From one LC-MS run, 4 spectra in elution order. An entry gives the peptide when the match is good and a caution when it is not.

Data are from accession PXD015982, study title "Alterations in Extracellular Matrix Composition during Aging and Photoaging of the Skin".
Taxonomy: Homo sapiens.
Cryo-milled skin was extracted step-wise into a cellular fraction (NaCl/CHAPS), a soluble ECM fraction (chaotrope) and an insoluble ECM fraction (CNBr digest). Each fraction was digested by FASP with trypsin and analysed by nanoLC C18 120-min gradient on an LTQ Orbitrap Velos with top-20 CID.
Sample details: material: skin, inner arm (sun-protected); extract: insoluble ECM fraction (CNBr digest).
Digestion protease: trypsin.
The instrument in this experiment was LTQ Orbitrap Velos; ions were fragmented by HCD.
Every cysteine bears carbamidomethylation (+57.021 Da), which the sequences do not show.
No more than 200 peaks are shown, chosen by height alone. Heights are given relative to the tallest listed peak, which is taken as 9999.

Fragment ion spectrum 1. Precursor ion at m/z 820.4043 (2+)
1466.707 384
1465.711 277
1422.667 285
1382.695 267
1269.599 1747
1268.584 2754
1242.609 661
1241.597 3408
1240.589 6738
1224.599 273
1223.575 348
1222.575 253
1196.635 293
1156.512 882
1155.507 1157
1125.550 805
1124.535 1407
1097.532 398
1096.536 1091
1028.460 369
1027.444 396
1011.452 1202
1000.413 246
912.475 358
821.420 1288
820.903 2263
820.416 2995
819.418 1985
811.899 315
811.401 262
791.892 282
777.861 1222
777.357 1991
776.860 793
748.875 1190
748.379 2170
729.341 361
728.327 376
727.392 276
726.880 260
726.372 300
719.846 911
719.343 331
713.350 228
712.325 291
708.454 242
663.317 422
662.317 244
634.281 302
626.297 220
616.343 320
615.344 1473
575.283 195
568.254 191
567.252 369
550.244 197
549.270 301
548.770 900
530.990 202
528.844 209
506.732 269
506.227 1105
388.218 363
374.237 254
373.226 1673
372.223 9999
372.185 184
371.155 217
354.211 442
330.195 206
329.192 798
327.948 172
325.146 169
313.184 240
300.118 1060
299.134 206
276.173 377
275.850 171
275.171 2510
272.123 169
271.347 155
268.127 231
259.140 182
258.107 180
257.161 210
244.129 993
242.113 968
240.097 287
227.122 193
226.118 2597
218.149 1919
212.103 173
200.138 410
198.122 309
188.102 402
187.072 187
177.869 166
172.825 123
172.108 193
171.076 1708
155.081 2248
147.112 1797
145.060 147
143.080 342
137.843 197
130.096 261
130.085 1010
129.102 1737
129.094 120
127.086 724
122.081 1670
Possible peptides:
1) GSP[Oxidation]GEAGRP[Oxidation]GEAGLPGAK | 0.75
2) anything else | 0.25
Precursor neutral mass: 1638.794 Da
Marked peaks:
* 129.102 = y1-18
* 130.085 = y1-17
* 145.060 = b2
* 147.112 = y1
* 200.138 = y2-18
* 218.149 = y2
* 226.118 = PGA internal
* 227.122 = PGA internal M+1
* 240.097 = b3-18
* 257.161 = y3-18
* 258.107 = b3
* 275.171 = y3
* 276.173 = y3 M+1
* 300.118 = P[Oxidation]GE internal
* 354.211 = y4-18
* 371.155 = P[Oxidation]GEA internal
* 372.223 = y4
* 373.226 = y4 M+1
* 728.327 = b8
* 748.379 = y16(2+)
* 748.875 = y16(2+) M+1
* 791.892 = y17(2+)
* 811.401 = precursor-18(2+)
* 811.899 = precursor-18(2+) M+1
* 912.475 = y10
* 1027.444 = b11
* 1155.507 = b13
* 1156.512 = b13 M+1
* 1196.635 = y13
* 1240.589 = a14
* 1241.597 = a14 M+1
* 1242.609 = a14 M+2
* 1268.584 = b14
* 1382.695 = y15
* 1422.667 = b16

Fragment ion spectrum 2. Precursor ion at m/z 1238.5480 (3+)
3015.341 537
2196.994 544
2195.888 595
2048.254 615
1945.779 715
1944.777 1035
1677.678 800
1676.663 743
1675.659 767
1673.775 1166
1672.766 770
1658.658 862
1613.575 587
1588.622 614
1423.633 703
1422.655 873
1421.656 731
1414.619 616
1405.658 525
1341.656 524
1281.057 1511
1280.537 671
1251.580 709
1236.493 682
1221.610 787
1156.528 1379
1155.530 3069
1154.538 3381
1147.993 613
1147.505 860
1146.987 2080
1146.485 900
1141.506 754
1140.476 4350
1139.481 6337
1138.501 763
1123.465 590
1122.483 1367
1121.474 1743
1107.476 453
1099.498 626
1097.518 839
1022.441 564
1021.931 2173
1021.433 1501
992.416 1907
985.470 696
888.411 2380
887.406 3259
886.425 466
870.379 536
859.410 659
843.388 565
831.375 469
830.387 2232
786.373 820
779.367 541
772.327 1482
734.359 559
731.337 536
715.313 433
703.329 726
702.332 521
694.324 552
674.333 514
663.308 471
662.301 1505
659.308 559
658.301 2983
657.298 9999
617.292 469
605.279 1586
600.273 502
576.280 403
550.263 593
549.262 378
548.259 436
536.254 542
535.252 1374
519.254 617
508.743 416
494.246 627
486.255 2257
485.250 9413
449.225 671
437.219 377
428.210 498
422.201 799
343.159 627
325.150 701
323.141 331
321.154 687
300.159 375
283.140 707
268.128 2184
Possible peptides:
1) GPQGHQGPAGPP[Oxidation]GPP[Oxidation]GPPGPP[Oxidation]GVSGGGYDFGYDGDFYR | 0.65
2) anything else | 0.35
Precursor neutral mass: 3712.622 Da
Marked peaks:
* 268.128 = GPP[Oxidation] internal
* 283.140 = b3
* 321.154 = y2-17
* 323.141 = b7-17(2+)
* 325.150 = GPP[Oxidation]G internal
* 422.201 = P[Oxidation]GPPG internal
* 485.250 = y3
* 486.255 = y3 M+1
* 519.254 = PP[Oxidation]GPPG internal
* 535.252 = PP[Oxidation]GPP[Oxidation]G internal
* 536.254 = PP[Oxidation]GPP[Oxidation]G internal M+1
* 548.259 = PQGHQ internal
* 600.273 = y4
* 605.279 = b6
* 617.292 = b14-18(2+)
* 657.298 = y5
* 658.301 = y5 M+1
* 659.308 = y5 M+2
* 662.301 = b7
* 663.308 = b7 M+1
* 702.332 = b16-18(2+)
* 772.327 = y6
* 830.387 = b9
* 859.410 = a10
* 870.379 = b10-17
* 887.406 = b10
* 888.411 = b10 M+1
* 992.416 = y8
* 1021.433 = y19(2+)
* 1021.931 = y19(2+) M+1
* 1022.441 = y19(2+) M+2
* 1097.518 = b12
* 1121.474 = y9-18
* 1122.483 = y9-18 M+1
* 1138.501 = y22-17(2+)
* 1139.481 = y9
* 1140.476 = y9 M+1
* 1146.987 = y22(2+)
* 1154.538 = b13
* 1236.493 = y10-18
* 1251.580 = b14
* 1280.537 = y25(2+)
* 1421.656 = b16
* 1422.655 = b16 M+1
* 1588.622 = y14
* 1658.658 = y15-17
* 1672.766 = b19
* 1673.775 = b19 M+1
* 1675.659 = y15
* 1676.663 = y15 M+1
* 1677.678 = y15 M+2
* 1944.777 = y18
* 1945.779 = y18 M+1
* 2195.888 = y21

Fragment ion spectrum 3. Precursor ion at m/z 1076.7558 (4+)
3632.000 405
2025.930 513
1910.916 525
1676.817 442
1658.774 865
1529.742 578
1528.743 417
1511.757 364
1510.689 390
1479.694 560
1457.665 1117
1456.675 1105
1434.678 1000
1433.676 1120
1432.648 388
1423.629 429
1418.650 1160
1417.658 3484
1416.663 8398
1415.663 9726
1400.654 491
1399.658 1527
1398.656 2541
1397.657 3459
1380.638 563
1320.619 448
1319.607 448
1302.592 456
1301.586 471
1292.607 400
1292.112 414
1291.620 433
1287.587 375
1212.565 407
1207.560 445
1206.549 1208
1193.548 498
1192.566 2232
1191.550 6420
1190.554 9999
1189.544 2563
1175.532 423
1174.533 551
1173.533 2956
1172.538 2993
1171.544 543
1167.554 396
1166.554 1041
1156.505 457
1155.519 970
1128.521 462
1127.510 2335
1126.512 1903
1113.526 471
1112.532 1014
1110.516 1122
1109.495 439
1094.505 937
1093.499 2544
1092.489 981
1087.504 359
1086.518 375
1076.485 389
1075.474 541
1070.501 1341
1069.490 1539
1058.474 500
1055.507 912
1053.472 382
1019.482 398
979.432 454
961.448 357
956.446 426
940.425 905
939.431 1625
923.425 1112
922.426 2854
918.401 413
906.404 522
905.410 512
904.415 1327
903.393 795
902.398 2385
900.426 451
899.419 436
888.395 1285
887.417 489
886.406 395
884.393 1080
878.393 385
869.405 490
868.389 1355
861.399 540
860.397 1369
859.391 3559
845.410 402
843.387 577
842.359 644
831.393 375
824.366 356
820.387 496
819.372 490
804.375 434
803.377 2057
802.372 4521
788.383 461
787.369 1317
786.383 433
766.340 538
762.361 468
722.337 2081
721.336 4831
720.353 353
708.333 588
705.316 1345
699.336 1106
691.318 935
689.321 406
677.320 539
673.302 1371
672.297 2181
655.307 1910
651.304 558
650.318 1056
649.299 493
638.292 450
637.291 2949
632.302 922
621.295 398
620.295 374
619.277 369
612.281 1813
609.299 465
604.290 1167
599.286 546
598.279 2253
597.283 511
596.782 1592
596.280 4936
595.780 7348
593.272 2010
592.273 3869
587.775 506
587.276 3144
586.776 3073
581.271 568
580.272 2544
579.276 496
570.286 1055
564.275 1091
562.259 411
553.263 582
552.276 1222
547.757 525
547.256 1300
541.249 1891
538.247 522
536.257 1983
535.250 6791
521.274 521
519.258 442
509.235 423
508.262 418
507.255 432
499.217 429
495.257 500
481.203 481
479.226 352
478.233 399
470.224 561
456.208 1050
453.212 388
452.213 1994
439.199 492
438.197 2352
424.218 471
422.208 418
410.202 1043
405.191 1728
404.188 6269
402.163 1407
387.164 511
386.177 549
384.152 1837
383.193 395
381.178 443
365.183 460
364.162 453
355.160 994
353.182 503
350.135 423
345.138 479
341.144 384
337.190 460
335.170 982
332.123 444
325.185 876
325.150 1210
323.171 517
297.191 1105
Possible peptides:
1) QQTLSM[Oxidation]LQDGAAPTPGEEPPLMQEITAMQDRCLNMQEK picked at isotope +1 | 0.25
2) QQTLSMLQDGAAPTP[Oxidation]GEEPPLMQEITAMQDRCLNMQEK picked at isotope +1 | 0.05
3) anything else | 0.70
The fragments leave the site open.
Precursor neutral mass: 4302.994 Da (M+1 peak)
Marked peaks for the leading candidate:
* 325.150 = y5(2+)
* 341.144 = b3-17
* 535.250 = y4
* 536.257 = y4 M+1
* 541.249 = b5-17
* 649.299 = y5
* 705.316 = b6
* 869.405 = y14(2+)
* 904.415 = y7-18
* 922.426 = y7
* 923.425 = y7 M+1
* 1171.544 = b11-18
* 1172.538 = b11-17
* 1173.533 = b11-17 M+1
* 1174.533 = b11-17 M+2
* 1175.532 = b11-17 M+3
* 1189.544 = b11
* 1190.554 = b11 M+1
* 1191.550 = b11 M+2
* 1193.548 = y9

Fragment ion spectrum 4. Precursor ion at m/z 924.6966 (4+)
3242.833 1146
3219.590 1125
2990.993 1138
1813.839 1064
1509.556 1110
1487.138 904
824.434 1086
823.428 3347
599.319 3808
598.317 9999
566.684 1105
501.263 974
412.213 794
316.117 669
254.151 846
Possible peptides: unknown
Precursor neutral mass: 3694.757 Da